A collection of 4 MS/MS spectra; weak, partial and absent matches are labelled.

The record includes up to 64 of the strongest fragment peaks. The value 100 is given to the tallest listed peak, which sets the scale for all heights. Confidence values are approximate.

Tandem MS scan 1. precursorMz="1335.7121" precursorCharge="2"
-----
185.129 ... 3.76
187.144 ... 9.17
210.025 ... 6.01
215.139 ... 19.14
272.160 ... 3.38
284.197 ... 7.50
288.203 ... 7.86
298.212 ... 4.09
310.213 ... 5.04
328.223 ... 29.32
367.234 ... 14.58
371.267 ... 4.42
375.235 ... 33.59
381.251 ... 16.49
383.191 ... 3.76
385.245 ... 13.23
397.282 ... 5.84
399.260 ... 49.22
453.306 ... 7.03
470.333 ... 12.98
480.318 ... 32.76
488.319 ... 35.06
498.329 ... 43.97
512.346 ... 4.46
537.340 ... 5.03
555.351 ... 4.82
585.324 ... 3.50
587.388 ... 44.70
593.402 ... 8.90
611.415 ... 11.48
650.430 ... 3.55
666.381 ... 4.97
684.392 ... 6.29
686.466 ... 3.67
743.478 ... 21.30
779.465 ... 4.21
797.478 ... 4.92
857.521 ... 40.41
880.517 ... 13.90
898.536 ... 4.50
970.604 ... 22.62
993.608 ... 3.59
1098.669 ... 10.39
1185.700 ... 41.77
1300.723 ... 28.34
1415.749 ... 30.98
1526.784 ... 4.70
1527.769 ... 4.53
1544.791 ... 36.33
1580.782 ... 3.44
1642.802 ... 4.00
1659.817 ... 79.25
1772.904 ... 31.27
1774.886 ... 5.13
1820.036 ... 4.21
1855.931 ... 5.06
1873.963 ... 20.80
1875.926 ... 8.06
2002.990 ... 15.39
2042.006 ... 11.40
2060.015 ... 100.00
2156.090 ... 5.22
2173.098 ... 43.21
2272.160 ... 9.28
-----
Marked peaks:
| m/z | ion |
|---|---|
| 288.20 | y2 +IR |
| 375.24 | y3 +S |
| 488.32 | y4 +L |
| 587.39 | y5 +V |
| 743.48 | y7 +GV |
| 857.52 | y8 +N |
| 970.60 | y9 +I |
| 1098.67 | y10 +Q |
| 1185.70 | y11 +S |
| 1300.72 | y12 +D |
| 1415.75 | y13 +D |
| 1544.79 | y14 +E |
| 1659.82 | y15 +D |
| 1772.90 | y16 +I |
| 1873.96 | y17 +T |
| 2002.99 | y18 +E |
| 2060.02 | y19 +G |
| 2173.10 | y20 +I |
| 2272.16 | y21 +V |
| 215.14 | b2 +TL |
| 328.22 | b3 +L |
| 399.26 | b4 +A |
| 498.33 | b5 +V |
| 611.42 | b6 +I |
| 797.48 | b8 +GE |
| 1526.78 | y14-H2O |
| 1527.77 | y14-NH3 |
| 1642.80 | y15-NH3 |
| 1855.93 | y17-H2O |
| 2042.01 | y19-H2O |
| 2156.09 | y20-NH3 |
| 310.21 | b3-H2O |
| 381.25 | b4-H2O |
| 480.32 | b5-H2O |
| 593.40 | b6-H2O |
| 650.43 | b7-H2O |
| 779.47 | b8-H2O |
| 880.52 | b9-H2O |
| 993.61 | b10-H2O |
| 187.14 | a2 |
| 371.27 | a4 |
| 470.33 | a5 |
| 185.13 | int. LA |
| 284.20 | int. LAV |
| 298.21 | int. LLA |
| 397.28 | int. LLAV |
Suggested sequence: TLLAVIGETIDEDDSQINGVVLSIR, probability 99%

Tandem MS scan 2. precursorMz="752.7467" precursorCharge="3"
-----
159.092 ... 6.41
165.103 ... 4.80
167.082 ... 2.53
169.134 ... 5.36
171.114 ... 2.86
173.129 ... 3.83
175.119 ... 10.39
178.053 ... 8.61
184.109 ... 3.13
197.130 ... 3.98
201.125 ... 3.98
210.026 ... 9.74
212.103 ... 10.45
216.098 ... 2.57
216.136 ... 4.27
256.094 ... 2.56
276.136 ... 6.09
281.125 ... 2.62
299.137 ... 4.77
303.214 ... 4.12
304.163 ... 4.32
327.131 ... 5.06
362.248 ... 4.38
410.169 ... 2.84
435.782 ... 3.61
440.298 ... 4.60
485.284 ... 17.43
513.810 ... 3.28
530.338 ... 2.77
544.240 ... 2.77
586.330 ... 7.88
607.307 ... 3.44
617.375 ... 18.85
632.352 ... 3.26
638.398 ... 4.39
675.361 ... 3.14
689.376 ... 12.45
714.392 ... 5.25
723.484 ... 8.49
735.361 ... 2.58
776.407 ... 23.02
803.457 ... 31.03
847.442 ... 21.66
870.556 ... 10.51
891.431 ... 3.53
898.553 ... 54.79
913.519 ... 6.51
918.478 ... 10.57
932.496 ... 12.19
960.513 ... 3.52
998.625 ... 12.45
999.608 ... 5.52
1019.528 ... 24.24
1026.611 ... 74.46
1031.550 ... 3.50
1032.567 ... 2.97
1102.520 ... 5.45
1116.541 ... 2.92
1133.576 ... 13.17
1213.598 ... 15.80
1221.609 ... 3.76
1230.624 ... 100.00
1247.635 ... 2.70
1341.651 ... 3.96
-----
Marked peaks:
| m/z | ion |
|---|---|
| 303.21 | y2 +RK |
| 530.34 | y4 +NI |
| 617.38 | y5 +S |
| 803.46 | y6 +W |
| 932.50 | y7 +E |
| 1019.53 | y8 +S |
| 1133.58 | y9 +N |
| 1230.62 | y10 +P |
| 171.11 | b2 +LG |
| 440.30 | b4 +LR |
| 638.40 | b6 +PT |
| 898.55 | b8 +IF |
| 1026.61 | b9 +Q |
| 513.81 | b9++ |
| 1116.54 | y9-NH3 |
| 1213.60 | y10-NH3 |
| 607.31 | y10-NH3++ |
| 1341.65 | y11-NH3 |
| 870.56 | a8 |
| 184.11 | int. PN-CO |
| 212.10 | int. PN |
| 276.14 | int. FQ |
| 281.13 | int. PNS-H2O |
| 299.14 | int. PNS |
| 159.09 | imm. W |
Suggested sequence: LGLRPTIFQPNSEWSNIRK, probability 99%

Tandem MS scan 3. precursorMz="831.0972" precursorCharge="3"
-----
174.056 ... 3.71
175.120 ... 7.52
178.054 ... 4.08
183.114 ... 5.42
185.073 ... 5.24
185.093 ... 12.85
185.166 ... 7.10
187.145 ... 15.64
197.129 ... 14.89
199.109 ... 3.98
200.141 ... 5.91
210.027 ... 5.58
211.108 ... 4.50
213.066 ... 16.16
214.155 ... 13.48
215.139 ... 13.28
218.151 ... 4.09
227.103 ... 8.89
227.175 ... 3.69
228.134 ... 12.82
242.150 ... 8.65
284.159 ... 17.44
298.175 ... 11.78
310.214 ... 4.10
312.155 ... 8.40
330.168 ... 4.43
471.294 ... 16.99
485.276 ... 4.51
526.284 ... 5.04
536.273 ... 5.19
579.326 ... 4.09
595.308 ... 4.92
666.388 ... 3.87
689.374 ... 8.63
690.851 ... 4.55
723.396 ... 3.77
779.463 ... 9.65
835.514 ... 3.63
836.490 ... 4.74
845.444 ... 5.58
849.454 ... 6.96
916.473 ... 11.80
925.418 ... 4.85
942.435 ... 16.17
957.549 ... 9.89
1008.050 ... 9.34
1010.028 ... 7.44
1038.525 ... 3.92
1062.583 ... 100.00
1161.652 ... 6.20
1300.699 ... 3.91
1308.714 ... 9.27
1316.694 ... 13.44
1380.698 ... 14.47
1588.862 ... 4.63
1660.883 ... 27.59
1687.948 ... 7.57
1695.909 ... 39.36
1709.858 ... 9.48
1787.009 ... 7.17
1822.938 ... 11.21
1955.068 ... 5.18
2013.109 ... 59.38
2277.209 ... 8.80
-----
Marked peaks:
| m/z | ion |
|---|---|
| 218.15 | y2 +AK |
| 595.31 | y5 +EFT |
| 723.40 | y6 +K |
| 836.49 | y7 +L |
| 1062.58 | y9 +PE |
| 1161.65 | y10 +V |
| 1308.71 | y11 +F |
| 185.09 | b2 +SP |
| 284.16 | b3 +V |
| 942.44 | b10 |
| 200.14 | y2-H2O |
| 1588.86 | y14-H2O |
| 925.42 | b10-NH3 |
| 228.13 | int. GGL |
Suggested sequence: SPVMADLNGGLQFVPELKEFTAK, probability 90%

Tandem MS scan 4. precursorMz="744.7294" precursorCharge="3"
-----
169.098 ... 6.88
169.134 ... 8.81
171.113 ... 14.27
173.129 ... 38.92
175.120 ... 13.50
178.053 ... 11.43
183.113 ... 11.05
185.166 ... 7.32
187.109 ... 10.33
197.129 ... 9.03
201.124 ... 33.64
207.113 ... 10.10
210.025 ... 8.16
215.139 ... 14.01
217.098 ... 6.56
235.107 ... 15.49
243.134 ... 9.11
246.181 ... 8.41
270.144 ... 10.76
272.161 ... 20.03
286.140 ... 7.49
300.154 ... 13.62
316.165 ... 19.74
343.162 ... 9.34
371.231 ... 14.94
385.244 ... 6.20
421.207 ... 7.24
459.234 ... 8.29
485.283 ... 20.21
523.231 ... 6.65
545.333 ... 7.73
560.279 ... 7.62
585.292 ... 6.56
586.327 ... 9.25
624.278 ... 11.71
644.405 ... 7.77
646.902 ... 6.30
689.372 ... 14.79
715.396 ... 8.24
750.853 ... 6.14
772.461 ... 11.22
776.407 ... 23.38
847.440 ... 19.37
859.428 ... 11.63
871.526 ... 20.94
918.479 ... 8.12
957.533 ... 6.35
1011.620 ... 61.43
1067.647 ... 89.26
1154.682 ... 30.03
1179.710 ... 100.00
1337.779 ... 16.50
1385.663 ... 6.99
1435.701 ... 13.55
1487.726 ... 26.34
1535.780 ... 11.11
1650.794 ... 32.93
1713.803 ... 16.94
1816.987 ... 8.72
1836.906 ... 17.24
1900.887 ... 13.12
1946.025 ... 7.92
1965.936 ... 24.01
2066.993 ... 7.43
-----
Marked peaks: no assignments
Suggested sequence: no peptide assigned

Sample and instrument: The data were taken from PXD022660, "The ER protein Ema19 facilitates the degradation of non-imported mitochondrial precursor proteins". Species in the dataset: Chlamydomonas reinhardtii and Saccharomyces cerevisiae. The study asks how the ER membrane protein Ema19 affects the fate of mitochondrial precursor proteins that fail to be imported in yeast. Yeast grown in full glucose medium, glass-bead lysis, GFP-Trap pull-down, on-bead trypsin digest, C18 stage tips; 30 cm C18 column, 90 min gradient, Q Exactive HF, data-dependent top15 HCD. Enzymatic digestion was performed using trypsin. The instrument was Q Exactive HF. The peak lists were processed by MaxQuant, which moves fragments of known charge to their 1+ m/z.